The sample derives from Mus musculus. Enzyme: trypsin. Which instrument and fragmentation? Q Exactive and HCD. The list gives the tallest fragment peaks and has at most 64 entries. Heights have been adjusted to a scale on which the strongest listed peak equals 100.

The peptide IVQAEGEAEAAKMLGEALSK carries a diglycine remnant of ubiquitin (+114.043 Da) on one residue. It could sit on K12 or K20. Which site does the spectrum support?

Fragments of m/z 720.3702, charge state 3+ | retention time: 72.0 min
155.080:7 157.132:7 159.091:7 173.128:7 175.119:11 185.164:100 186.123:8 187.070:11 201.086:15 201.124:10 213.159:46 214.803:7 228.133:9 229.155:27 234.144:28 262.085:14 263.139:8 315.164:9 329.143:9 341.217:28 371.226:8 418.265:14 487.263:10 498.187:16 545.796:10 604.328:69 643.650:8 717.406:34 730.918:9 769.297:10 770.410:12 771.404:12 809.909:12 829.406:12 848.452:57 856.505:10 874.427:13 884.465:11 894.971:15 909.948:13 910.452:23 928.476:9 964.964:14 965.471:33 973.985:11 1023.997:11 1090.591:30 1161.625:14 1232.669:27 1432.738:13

Putting the modification on K12 matches y_6 at 604.328, y_7 at 717.406 and y_8 at 848.452; putting it on K20 does not. The modification sits at K12, so the peptide is IVQAEGEAEAAK[GG]MLGEALSK.

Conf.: 99%
Matched peaks: a_2 185.16, int EG 187.07, int AE 201.09, y_4-NH3++ 201.12, b_2 213.16, int VQ 228.13, y_2 234.14, int QAE 329.14, b_3 341.22, y_4 418.27, y_9++ 545.80, y_6 604.33, y_7 717.41, y_15++ 809.91, y_8 848.45, y_16++ 874.43, y_17++ 909.95, y_17++ M+1 910.45, y_18-H2O++ 964.96, y_18-NH3++ 965.47, y_18++ 973.99, y_9 1090.59, y_10 1161.63, y_11 1232.67, y_13 1432.74